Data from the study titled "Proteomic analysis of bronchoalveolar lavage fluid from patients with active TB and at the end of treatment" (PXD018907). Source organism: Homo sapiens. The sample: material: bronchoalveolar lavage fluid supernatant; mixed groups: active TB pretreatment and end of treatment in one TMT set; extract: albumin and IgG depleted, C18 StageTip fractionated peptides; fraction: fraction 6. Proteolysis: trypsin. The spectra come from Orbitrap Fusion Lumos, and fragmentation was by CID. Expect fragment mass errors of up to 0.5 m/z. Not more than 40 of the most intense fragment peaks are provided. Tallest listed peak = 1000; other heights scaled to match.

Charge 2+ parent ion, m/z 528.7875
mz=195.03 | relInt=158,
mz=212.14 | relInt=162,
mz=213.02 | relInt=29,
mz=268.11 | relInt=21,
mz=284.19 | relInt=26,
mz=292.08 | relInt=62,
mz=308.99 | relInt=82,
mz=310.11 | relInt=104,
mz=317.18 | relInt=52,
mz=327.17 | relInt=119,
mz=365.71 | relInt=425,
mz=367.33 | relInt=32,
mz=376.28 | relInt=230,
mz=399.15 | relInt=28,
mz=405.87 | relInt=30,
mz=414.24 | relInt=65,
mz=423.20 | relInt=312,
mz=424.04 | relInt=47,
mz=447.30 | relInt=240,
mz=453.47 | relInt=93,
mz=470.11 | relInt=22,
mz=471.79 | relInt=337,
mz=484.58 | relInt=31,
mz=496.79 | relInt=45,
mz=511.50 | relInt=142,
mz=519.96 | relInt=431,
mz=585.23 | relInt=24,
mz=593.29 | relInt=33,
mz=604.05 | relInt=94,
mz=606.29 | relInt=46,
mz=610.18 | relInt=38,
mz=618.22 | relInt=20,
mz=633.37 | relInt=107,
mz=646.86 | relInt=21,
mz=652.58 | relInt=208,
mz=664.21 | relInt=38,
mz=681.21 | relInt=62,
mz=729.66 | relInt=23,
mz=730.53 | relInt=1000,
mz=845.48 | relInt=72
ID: NPDPWAK[TMT6plex] - 99%
Modifications: a TMT 6/10/11-plex tag on K7; Chemical formula: C46[13C]4H74N11[15N]O13; Precursor error: +0.2 ppm; Intensity explained: 77%; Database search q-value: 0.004; From protein: Serotransferrin (TF, P02787); Location: 565-571
Explained peaks: b2-17 at 195.03, b2 at 212.14, b3-18 at 308.99, b3-17 at 310.11, b3 at 327.17, y4(2+) at 365.71, y1 at 376.28, y5(2+) at 423.20, y2 at 447.30, y6(2+) at 471.79, parent-18(2+) at 519.96, b5-17 at 593.29, b5 at 610.18, y3 at 633.37, b6-17 at 664.21, b6 at 681.21, y4 at 730.53, y5 at 845.48